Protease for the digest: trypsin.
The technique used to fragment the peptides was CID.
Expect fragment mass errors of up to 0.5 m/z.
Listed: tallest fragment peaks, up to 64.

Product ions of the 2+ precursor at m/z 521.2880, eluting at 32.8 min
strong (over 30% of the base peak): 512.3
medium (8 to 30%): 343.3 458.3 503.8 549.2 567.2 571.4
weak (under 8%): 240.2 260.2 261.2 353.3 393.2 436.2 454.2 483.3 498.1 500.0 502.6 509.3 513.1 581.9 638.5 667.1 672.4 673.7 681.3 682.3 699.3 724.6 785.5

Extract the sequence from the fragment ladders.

For precursor m/z 521.2880 and charge 2+: neutral mass 1040.561 Da.

Reading from the C-terminal end, the y series starts at water plus a proton (19.018):
y? 343.3: +324.3 = residues left unassigned
y? 458.3: +115.0 = D
y? 571.4: +113.1 = L/I
y? 672.4: +101.0 = T
y? 785.5: +113.1 = L/I
Intact peptide (MH+) less the final y ion: 256.1 = a gap consistent with K/Q + K/Q

That gives [gap 256.1]LTLD[gap 324.3]; these steps do not settle the rest. Leu and Ile weigh the same, so both are written L.

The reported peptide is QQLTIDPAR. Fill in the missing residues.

256.1 Da is QQ, whose residues add up to 256.117.
324.3 Da is PAR, whose residues add up to 324.191.
Peptide mass: 1040.561 Da (calculated).

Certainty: 0.99
Fragment assignments: 512.3 = precursor-H2O(2+) | 458.3 = y4 | 343.3 = y3 | 571.4 = y5 | 672.4 = y6 | 454.2 = b4-NH3 | 785.5 = y7 | 681.3 = b6-H2O | 353.3 = b3-NH3